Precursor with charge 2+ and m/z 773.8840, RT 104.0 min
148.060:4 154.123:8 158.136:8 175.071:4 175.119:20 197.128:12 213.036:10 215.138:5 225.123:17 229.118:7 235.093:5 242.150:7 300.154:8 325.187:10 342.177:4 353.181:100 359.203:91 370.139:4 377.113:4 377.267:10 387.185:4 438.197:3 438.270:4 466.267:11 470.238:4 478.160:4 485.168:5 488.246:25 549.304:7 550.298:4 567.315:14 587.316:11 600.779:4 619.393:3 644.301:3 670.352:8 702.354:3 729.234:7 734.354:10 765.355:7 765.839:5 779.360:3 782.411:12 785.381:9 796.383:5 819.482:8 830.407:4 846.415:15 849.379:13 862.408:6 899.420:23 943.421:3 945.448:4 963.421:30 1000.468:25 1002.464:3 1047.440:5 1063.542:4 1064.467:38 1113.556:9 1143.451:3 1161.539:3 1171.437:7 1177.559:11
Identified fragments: [(175.119, "y1"), (197.128, "internal-LT-H2O"), (215.138, "internal-LT"), (225.123, "b2-NH3"), (229.118, "internal-VE"), (242.150, "b2"), (342.177, "y3-NH3"), (353.181, "b3-NH3"), (359.203, "y3"), (377.113, "internal-NDM[+15.9949]"), (466.267, "b4-NH3"), (470.238, "y4-H2O"), (478.160, "internal-TNDM[+15.9949]"), (488.246, "y4"), (567.315, "b5-NH3"), (587.316, "y5"), (644.301, "y11-H2O^2+"), (670.352, "y6-CH4SO"), (734.354, "y6"), (785.381, "y7-CH4SO"), (796.383, "b7-NH3"), (849.379, "y7"), (899.420, "y8-CH4SO"), (943.421, "b8-NH3"), (963.421, "y8"), (1000.468, "y9-CH4SO"), (1047.440, "y9-NH3"), (1064.467, "y9"), (1113.556, "y10-CH4SO"), (1177.559, "y10")]
Putative peptide: QLQLTNDM[+15.9949]VEPSR, 99%
Mods: oxidation on M8
Calculated monoisotopic mass: 1545.7457 Da
Error: +5.0 ppm
Protein: 3-ketoacyl-CoA synthase (CHLRE_17g722150v5, A0A2K3CQF4)
Protein's organism: Chlamydomonas reinhardtii
Precursor neutral mass: 1545.753 Da
Stretches of unproven order: Q1-L2, P11-S12

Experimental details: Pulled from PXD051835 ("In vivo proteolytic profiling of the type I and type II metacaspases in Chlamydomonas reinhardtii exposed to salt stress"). The sample comes from Chlamydomonas reinhardtii. Conditions of this sample: material: cells; extract: N-terminal peptides enriched by strong cation exchange; mix: wild type (light label) and metacaspase mutant (heavy label). The digestion used trypsin. Instrument = Q Exactive HF; fragmentation = HCD.